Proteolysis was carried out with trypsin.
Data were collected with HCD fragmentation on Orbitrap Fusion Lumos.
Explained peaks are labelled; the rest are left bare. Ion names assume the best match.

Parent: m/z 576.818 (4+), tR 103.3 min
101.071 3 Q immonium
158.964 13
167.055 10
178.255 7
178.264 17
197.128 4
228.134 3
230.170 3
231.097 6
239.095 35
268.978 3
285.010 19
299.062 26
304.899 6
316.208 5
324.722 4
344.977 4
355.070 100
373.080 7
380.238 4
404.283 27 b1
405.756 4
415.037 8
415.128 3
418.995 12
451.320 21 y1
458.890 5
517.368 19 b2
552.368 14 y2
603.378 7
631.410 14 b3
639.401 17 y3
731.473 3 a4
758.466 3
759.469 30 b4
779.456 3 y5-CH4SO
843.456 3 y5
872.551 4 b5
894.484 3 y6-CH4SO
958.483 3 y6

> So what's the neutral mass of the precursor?
2303.243 Da; that is (m/z − 1.00728) times 4.

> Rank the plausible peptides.
(tmtpro)-VINQILTEMDGM(ox)STK(tmtpro), probability 95%

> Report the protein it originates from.
Transitional endoplasmic reticulum ATPase (Vcp, Q01853), residues 600 to 614.

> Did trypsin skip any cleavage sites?
No site was missed.

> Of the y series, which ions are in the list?
y1, y2, y3, y5 and y6.